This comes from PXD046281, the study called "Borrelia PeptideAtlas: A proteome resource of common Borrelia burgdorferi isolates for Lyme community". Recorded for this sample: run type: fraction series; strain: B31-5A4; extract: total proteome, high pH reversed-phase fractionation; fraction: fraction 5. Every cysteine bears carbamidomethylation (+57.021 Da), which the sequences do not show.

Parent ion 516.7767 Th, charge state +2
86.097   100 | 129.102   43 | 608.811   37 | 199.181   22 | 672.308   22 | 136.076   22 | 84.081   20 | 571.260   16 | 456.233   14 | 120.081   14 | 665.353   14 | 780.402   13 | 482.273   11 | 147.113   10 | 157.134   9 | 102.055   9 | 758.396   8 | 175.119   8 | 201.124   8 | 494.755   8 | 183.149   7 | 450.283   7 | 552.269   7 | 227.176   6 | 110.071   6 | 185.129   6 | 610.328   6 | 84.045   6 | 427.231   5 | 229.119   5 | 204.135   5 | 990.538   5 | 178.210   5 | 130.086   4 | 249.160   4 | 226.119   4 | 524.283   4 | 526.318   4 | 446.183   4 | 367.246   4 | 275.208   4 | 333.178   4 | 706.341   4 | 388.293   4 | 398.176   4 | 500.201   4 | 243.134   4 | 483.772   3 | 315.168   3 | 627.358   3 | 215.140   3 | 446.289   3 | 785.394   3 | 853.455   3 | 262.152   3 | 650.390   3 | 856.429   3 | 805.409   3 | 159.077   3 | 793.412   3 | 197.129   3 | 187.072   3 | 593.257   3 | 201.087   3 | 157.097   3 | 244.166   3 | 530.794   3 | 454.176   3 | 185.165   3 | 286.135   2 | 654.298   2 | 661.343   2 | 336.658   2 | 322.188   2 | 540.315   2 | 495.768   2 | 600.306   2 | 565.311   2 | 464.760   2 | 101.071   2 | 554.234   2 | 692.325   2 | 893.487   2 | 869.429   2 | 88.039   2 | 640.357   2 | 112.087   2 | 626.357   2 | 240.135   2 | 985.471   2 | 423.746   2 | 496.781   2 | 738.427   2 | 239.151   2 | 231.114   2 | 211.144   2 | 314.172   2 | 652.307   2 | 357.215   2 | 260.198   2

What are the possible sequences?
KGEIN(+0.98)ELTK
ID confidence: highly likely

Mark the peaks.
y1 +K 147.113; b3 +KGE 315.168; b6 +IN(+0.98)E 672.308; b6(2+) 336.658; b7 +L 785.394; y1-H2O 129.102; y1-NH3 130.086; b6-H2O 654.298; b8-NH3 869.429; imm. E-H2O 84.045; imm. K-NH3 84.081; imm. L/I 86.097; imm. E 102.055

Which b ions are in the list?
b3, b6 and b7.

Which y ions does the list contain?
y1.

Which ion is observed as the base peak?
Peak at m/z 86.097, assigned imm. L/I: the immonium ion of leucine or isoleucine.